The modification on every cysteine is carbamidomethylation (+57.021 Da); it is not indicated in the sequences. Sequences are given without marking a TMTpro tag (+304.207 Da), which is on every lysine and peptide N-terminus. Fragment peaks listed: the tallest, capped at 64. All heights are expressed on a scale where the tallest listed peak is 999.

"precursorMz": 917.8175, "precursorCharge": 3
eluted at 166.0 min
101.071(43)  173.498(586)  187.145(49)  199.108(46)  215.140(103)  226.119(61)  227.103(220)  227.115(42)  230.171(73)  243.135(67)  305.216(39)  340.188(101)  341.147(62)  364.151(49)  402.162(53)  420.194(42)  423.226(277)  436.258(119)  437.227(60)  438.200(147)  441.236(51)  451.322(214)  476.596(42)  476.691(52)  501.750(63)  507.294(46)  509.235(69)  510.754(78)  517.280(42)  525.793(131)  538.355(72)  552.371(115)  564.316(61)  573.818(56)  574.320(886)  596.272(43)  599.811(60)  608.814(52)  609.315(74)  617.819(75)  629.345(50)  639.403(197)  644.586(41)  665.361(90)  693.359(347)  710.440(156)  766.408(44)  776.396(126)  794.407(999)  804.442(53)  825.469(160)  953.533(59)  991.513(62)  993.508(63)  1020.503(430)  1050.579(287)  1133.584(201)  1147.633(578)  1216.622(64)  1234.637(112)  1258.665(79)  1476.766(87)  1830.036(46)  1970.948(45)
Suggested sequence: MAGETPELTLEQPPQDASTK (99%)
PTMs: only the fixed ones | Chemical formula: C106[13C]14H197N25[15N]4O41S | Bond coverage: 17 of 19 | Neutral mass: 2750.431 Da | Stretches of unproven order: P6-E7, L10-E11
Ions assigned: immonium Q 101.07, internal LT-28 187.15, internal TP 199.11, internal LT 215.14, internal QP 226.12, internal PE 227.10, internal EL 243.14, intact tag 305.22, internal PEL 340.19, internal PQD 341.15, internal QDAS 402.16, b1 436.26, internal PPQD 438.20, internal TPEL 441.24, y1 451.32, b2 507.29, internal PPQDA 509.24, y7-17(2+) 517.28, y7(2+) 525.79, y2 552.37, b3 564.32, y8(2+) 574.32, internal PPQDAS 596.27, y9-18(2+) 629.35, y3 639.40, a4 665.36, b4 693.36, y4 710.44, a5 766.41, b5-18 776.40, b5 794.41, y5 825.47, y6 953.53, b7 1020.50, y7 1050.58, b8 1133.58, y8 1147.63, b9-18 1216.62, b9 1234.64, y9-17 1258.67, b11 1476.77

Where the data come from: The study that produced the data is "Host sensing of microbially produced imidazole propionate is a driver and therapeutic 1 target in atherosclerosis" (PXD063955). Sampled organism(s): Mus musculus. The enzyme used for digestion was trypsin. Instrument used: Orbitrap Fusion. Fragmentation used: HCD.